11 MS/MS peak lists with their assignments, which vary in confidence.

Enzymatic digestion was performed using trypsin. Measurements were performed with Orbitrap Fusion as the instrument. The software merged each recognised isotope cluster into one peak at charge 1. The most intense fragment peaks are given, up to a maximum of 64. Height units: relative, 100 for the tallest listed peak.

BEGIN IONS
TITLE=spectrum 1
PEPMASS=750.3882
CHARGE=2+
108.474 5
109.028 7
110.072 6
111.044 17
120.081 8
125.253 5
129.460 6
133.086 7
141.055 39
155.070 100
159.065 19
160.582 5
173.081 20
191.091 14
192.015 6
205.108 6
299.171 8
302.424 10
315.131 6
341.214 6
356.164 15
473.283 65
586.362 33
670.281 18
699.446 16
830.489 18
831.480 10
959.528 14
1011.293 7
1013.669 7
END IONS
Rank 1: [Gln->pyro-Glu]-QMLGQEMLIGQLR, probability 0.99
PTMs: cyclisation to pyroglutamate on the N-terminus
Chemical formula: C64H110N18O19S2
Monoisotopic mass: 1498.7636 Da
Backbone bonds with an ion: 6 of 12
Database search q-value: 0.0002
Residues the ladder does not order: Q1-L3, G4-Q5, G10-R13
Fragment assignments: 299.171 internal LGQ, 356.164 b3, 473.283 y4, 586.362 y5, 670.281 b6, 699.446 y6, 830.489 y7, 959.528 y8

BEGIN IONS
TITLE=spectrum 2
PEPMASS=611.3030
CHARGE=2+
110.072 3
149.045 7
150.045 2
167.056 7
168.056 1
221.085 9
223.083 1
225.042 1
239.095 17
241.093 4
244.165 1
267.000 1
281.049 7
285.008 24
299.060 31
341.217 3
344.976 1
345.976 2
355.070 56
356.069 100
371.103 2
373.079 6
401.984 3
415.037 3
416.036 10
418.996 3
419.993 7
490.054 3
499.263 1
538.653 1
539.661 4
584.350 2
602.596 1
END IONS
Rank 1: VYHTEHNPPK, probability 0.60
Fragment assignments: 110.072 imm. H, 244.165 y2, 341.217 y3

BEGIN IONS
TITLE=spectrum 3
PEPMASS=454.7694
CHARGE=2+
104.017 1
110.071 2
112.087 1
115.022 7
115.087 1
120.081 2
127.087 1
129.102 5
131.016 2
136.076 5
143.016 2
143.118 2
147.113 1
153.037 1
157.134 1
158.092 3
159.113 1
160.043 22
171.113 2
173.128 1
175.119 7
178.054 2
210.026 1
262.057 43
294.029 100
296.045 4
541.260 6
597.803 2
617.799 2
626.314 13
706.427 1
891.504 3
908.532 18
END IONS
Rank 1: RYTLTVR, probability 0.60
Fragment assignments: 112.087 imm. R-NH3, 136.076 imm. Y, 158.092 y1-NH3, 175.119 y1, 908.532 parent

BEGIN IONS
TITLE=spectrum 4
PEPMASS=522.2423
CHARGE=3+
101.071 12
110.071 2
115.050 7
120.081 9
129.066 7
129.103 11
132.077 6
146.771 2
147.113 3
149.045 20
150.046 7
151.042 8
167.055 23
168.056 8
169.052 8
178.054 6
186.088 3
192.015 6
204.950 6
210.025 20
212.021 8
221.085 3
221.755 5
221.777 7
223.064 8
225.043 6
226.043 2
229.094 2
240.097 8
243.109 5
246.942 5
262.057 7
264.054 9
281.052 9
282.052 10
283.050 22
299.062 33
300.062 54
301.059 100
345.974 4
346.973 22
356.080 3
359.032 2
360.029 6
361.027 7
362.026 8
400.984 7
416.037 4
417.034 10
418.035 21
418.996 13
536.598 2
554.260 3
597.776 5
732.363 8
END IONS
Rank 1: GGQQSGGNFANDREK, probability 0.90
PTMs: none
Chemical formula: C62H97N23O25
Monoisotopic mass: 1563.7026 Da
Backbone bonds with an ion: 6 of 14
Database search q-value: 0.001
Residues the ladder does not order: G6-F9, A10-E14
Fragment assignments: 101.071 imm. Q, 115.050 b2, 120.081 imm. F, 129.103 y1-H2O, 147.113 y1, 243.109 b3, 554.260 y10 2+, 597.776 y11 2+, 732.363 y6

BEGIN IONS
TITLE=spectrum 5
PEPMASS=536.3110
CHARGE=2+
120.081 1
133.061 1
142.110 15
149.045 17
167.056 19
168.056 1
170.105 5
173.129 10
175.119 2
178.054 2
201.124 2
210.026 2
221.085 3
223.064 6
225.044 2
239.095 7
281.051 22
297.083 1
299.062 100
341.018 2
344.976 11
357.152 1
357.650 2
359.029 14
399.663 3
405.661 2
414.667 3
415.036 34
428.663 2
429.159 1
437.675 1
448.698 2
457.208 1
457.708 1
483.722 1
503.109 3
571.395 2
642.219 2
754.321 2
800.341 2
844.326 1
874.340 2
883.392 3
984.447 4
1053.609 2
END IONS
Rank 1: QDGSIAVLLR, probability 0.60
Fragment assignments: 175.119 y1, 571.395 y5

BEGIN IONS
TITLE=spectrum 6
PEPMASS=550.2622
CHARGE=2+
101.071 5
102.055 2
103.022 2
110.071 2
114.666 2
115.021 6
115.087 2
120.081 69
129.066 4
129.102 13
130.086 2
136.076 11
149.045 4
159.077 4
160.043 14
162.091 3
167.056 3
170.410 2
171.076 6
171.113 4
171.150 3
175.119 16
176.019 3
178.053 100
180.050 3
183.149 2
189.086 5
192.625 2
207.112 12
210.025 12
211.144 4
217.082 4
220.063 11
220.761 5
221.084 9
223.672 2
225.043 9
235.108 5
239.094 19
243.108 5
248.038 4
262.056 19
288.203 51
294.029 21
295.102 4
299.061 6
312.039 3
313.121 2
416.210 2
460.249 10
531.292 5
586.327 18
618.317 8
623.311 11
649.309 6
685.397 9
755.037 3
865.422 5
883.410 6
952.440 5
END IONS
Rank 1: FSNQYGDIR, probability 0.99
PTMs: none
Chemical formula: C48H70N14O16
Monoisotopic mass: 1098.5094 Da
Backbone bonds with an ion: 6 of 8
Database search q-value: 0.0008
Residues the ladder does not order: N3-Q4, G6-D7
Fragment assignments: 101.071 imm. Q, 120.081 imm. F, 136.076 imm. Y, 175.119 y1, 207.112 a2, 235.108 b2, 288.203 y2, 460.249 y4, 623.311 y5, 865.422 y7, 952.440 y8

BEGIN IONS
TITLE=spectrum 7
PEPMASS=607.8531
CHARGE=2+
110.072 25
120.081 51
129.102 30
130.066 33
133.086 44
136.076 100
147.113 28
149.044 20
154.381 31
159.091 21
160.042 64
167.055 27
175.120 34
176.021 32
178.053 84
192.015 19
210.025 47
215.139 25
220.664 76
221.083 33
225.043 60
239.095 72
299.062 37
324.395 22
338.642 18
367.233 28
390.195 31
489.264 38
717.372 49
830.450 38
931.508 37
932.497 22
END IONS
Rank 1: LGLTLLDVNEK, probability 0.99
PTMs: none
Chemical formula: C54H95N13O18
Monoisotopic mass: 1213.6918 Da
Backbone bonds with an ion: 6 of 10
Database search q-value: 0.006
Residues the ladder does not order: L1-L3, L6-D7, N9-E10
Fragment assignments: 129.102 y1-H2O, 147.113 y1, 367.233 b4-H2O, 390.195 y3, 489.264 y4, 717.372 y6, 830.450 y7, 931.508 y8

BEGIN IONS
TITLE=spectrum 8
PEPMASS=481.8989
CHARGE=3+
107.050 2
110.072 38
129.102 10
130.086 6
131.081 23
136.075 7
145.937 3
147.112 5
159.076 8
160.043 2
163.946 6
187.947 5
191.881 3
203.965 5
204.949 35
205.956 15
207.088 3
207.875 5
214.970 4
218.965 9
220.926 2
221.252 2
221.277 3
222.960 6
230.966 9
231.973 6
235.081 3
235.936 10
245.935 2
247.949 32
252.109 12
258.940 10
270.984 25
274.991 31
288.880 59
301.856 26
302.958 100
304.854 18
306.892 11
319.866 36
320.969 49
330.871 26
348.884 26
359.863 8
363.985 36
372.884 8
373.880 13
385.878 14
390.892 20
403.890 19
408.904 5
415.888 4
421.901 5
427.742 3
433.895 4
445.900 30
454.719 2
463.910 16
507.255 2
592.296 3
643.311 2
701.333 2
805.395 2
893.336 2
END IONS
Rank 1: SAGSQHANVSGETAK, probability 0.90
PTMs: none
Chemical formula: C57H94N20O24
Monoisotopic mass: 1442.6750 Da
Backbone bonds with an ion: 5 of 14
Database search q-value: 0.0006
Residues the ladder does not order: S1-A2, G3-Q5, H6-A7, N8-V9, S10-A14
Fragment assignments: 110.072 imm. H, 129.102 y1-H2O, 130.086 y1-NH3, 131.081 a2, 147.112 y1, 159.076 b2, 507.255 y10 2+, 592.296 y6, 643.311 y13 2+, 805.395 y8

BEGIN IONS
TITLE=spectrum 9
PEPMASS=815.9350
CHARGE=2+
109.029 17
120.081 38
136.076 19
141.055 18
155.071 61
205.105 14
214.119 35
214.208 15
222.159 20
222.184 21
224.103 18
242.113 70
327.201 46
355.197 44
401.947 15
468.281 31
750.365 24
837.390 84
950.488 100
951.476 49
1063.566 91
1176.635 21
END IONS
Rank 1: VNPGSLILSAEMMLR, probability 0.90
PTMs: none
Chemical formula: C70H123N19O21S2
Monoisotopic mass: 1629.8582 Da
Backbone bonds with an ion: 6 of 14
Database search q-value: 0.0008
Residues the ladder does not order: V1-N2, P3-S5, A10-R15
Fragment assignments: 214.119 b2, 224.103 internal PGS-H2O, 242.113 internal PGS, 355.197 internal PGSL, 468.281 internal PGSLI, 750.365 y6, 837.390 y7, 950.488 y8, 1063.566 y9, 1176.635 y10

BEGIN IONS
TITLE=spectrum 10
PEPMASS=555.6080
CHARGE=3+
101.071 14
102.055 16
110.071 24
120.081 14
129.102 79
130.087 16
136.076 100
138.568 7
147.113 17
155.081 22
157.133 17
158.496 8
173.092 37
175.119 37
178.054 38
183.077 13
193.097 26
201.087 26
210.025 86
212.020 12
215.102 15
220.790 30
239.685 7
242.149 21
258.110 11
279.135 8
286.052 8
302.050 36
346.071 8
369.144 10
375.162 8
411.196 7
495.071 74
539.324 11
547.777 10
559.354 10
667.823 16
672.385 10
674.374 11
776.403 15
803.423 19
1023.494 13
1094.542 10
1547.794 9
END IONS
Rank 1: EALQEAGYEDGKNLK, probability 0.99
PTMs: none
Chemical formula: C71H113N19O27
Monoisotopic mass: 1663.8053 Da
Backbone bonds with an ion: 7 of 14
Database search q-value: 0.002
Residues the ladder does not order: E1-A2, L3-E5, G7-Y8, G11-L14
Fragment assignments: 101.071 imm. Q, 102.055 a1, 129.102 y1-H2O, 130.087 y1-NH3, 136.076 imm. Y, 147.113 y1, 173.092 a2, 183.077 b2-H2O, 201.087 b2, 258.110 internal EAG, 547.777 y10 2+, 559.354 y5, 667.823 y12-NH3 2+, 674.374 y6, 803.423 y7, 1023.494 y9, 1094.542 y10

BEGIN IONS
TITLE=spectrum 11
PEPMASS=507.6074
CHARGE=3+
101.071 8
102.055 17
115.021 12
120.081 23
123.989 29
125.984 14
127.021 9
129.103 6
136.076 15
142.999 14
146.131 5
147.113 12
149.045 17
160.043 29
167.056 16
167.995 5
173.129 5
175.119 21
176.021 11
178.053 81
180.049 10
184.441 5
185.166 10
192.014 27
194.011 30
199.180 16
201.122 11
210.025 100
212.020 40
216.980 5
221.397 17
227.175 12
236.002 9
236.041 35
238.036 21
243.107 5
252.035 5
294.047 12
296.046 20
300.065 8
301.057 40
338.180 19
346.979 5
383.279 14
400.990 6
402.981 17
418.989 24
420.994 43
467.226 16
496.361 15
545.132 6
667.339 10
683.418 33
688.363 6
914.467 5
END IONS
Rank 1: RLLLEGGDSLEYR, probability 0.90
PTMs: none
Chemical formula: C66H109N19O22
Monoisotopic mass: 1519.7995 Da
Backbone bonds with an ion: 6 of 12
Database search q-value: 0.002
Residues the ladder does not order: R1-L3, E5-D8, S9-L10
Fragment assignments: 102.055 imm. E, 136.076 imm. Y, 175.119 y1, 338.180 y2, 383.279 b3, 467.226 y3, 496.361 b4, 667.339 y5